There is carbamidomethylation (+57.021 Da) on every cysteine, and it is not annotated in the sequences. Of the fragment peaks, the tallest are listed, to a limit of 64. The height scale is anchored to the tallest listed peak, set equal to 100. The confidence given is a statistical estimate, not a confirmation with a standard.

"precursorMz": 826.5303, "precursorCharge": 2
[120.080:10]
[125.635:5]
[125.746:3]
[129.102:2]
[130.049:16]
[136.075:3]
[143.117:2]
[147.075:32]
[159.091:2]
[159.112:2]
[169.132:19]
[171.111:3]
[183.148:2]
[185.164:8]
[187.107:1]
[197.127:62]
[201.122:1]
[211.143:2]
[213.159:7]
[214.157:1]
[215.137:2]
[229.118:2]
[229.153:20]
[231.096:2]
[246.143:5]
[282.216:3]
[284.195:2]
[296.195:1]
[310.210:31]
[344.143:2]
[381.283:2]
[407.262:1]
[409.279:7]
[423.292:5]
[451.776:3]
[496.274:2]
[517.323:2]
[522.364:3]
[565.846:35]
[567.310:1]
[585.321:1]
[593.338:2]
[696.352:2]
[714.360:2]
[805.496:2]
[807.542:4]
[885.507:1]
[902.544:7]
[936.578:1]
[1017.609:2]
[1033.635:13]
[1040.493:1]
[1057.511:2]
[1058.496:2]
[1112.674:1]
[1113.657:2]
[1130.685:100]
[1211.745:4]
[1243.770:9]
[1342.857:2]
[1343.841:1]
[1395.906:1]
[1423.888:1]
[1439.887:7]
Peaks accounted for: y2 = 229.153; y7 = 807.542; y8 = 936.578; y9 = 1033.635; y9^2 = 517.323; y10 = 1130.685; y10^2 = 565.846; y11 = 1243.770; y13 = 1439.887; b2 = 213.159; b3 = 310.210; b4 = 409.279; b5 = 522.364; b11 = 1211.745; b13 = 1423.888; y2-H2O = 211.143; y4-H2O = 423.292; y10-H2O = 1112.674; y10-NH3 = 1113.657; a2 = 185.164; a3 = 282.216; a4 = 381.283; a13 = 1395.906; int VP-CO = 169.132; int VP = 197.127; int VPV = 296.195; int PVIP = 407.262; int PPELR = 593.338
Ranking:
1. IVPVIPPELRPLVPL (confidence 99%)
Calculated monoisotopic mass: 1651.0436 Da; Share of listed intensity explained: 73%; Cleavages seen: 9 of 14; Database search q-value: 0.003; Residues whose order the peaks leave open: I1-V2, L9-P11, L12-V13, P14-L15

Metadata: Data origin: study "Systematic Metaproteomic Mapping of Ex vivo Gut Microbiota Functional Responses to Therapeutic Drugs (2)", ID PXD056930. Recorded for this sample: organism: human gut metagenome; material: feces (ex vivo cultured gut microbiota). Enzyme used for proteolysis: trypsin. Spectra from Orbitrap Exploris 480, fragmentation method HCD.